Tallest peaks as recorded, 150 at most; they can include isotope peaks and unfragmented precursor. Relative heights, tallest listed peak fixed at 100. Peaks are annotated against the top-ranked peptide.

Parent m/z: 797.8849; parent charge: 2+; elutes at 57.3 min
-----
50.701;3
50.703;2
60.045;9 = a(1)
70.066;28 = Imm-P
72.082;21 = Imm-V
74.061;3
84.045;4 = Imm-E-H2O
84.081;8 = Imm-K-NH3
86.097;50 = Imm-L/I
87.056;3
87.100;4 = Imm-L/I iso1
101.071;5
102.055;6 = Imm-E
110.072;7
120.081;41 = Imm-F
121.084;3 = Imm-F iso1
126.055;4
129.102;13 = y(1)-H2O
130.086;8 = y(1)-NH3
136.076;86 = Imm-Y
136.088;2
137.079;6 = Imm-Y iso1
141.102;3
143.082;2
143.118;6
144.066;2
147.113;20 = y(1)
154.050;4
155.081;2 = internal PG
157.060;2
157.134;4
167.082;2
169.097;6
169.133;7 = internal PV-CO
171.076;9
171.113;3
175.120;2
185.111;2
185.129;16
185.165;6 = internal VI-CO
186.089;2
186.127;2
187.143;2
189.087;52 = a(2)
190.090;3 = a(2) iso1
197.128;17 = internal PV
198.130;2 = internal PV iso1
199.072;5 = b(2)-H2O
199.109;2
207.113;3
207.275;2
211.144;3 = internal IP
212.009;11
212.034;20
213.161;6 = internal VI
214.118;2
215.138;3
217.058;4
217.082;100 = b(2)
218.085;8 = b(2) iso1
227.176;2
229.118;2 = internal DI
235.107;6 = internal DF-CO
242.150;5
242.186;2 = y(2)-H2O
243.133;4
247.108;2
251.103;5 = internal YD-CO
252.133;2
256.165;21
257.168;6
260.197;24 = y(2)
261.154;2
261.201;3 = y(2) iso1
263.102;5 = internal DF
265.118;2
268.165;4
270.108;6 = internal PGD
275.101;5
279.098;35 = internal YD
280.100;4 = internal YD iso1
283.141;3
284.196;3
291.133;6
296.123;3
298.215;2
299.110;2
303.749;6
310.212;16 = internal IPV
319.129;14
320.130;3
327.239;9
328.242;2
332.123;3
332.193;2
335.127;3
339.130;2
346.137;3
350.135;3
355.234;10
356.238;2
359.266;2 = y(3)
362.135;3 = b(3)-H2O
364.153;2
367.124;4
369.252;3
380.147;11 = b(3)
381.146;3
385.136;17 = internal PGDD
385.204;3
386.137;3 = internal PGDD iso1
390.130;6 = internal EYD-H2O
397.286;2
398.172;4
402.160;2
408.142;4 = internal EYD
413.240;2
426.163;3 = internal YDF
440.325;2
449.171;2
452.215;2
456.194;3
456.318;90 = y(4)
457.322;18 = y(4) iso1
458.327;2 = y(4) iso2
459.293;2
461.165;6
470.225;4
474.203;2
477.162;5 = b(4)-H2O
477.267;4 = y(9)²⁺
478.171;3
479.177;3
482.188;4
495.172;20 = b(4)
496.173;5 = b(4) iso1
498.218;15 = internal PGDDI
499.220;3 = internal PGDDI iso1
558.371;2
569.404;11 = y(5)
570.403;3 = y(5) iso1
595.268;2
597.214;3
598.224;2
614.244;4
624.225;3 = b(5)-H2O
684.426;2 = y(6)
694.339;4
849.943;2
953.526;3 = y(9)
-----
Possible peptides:
1. SEYDFPGDDIPVIK (0.99)
Mods: none | Elemental formula: C73H107N15O25 | Mass error: -0.6 ppm | Cleavages seen: 10 of 13 | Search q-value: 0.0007 | Source protein: Elongation factor Tu (tuf, A0A3F3H228) | Protein positions: 159-172 | Precursor neutral mass: 1593.755 Da

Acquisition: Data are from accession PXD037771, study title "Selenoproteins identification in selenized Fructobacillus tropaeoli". organism=Fructobacillus tropaeoli. The study examines how the lactic acid bacterium Fructobacillus tropaeoli CRL 2034 makes selenoproteins. Cells were grown with 0 or 5 ppm selenium, and their cell-free extracts were separated by size-exclusion chromatography with selenium detection by ICP-MS. The main selenium peak was then digested and analysed by shotgun proteomics. The sample: strain: CRL 2034; material: cell-free extract; medium: MRSf; time: 24 h growth; extract: size-exclusion chromatography selenium peak fraction, trypsin digest. Cleavage enzyme: trypsin. Spectra were acquired by HCD fragmentation; the instrument was Q Exactive HF.